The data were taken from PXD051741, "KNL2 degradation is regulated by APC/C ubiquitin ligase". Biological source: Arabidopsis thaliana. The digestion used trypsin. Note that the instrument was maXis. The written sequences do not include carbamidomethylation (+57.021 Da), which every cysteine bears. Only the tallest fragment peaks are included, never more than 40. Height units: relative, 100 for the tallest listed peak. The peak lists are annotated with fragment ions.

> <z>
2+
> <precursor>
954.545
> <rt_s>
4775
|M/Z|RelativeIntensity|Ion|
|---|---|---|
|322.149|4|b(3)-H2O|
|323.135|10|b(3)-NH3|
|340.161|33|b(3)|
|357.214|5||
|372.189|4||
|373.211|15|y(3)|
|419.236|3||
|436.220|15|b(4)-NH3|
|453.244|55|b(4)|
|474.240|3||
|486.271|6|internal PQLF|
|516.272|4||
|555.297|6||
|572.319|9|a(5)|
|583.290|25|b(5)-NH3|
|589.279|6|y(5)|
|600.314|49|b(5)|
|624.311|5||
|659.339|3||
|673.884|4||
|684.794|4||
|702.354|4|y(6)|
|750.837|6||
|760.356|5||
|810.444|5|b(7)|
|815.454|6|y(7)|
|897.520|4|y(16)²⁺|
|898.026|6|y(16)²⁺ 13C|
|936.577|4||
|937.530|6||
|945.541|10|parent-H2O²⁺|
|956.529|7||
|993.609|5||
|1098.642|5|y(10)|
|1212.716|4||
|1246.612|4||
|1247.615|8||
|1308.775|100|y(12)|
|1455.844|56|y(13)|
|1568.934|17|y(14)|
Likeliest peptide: NPQLFPLGLLLITDPEK (very high)
Modifications: none
Molecular formula: C90H146N20O25
Bonds covered: 9 of 16
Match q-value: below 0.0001